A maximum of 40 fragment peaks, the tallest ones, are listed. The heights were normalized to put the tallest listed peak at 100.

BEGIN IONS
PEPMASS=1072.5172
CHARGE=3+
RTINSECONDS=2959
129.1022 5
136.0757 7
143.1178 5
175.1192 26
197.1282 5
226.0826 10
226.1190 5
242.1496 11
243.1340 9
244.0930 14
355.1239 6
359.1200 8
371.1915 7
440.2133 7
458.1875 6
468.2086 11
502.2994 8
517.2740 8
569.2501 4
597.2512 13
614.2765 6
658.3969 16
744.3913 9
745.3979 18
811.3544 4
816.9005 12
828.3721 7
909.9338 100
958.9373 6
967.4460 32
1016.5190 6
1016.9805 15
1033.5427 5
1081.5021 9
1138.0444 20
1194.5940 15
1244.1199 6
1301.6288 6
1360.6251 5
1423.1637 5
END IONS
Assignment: AGLENEDVIIEVN(+0.98)GENVQEEPYDRVVER
Est. probability: 99%
Modifications: deamidation on N13; Molecular formula: C136H215N37O53; Theoretical neutral mass: 3214.5266 Da; Matched intensity: 85%; Cleavages seen: 15 of 27; Protein: Na(+)/H(+) exchange regulatory cofactor NHE-RF3 (Pdzk1, Q9JIL4); Location: 415-442; Order not shown by the fragments: A1-L3, N5-E6, G14-E15, N16-E20, P21-D23, V25-E27
Peak annotations: 175.1192 y1; 502.2994 y4; 658.3969 y5; 1033.5427 y8; 517.2740 y8²⁺; 816.9005 y13²⁺; 909.9338 y15²⁺; 967.4460 y16²⁺; 1016.9805 y17²⁺; 1081.5021 y18²⁺; 1138.0444 y19²⁺; 1194.5940 y20²⁺; 1244.1199 y21²⁺; 1301.6288 y22²⁺; 1423.1637 y24²⁺; 242.1496 b3; 371.1915 b4; 614.2765 b6; 828.3721 b8; 1016.5190 y8-NH3; 958.9373 y16-NH3²⁺; 468.2086 b5-NH3; 597.2512 b6-NH3; 226.0826 int EN-H2O; 243.1340 int LE; 244.0930 int EN; 359.1200 int NED; 458.1875 int NEDV; 136.0757 immonium Y

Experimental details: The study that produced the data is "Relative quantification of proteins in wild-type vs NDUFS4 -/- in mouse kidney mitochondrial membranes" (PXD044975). Organism of origin: Mus musculus. Sample details: material: kidney mitochondrial membranes; genotype: wild type; health: healthy; time: age 4-5 weeks. Digestion protease: trypsin. The fragmentation method was HCD, and the measurements were made on Q Exactive HF.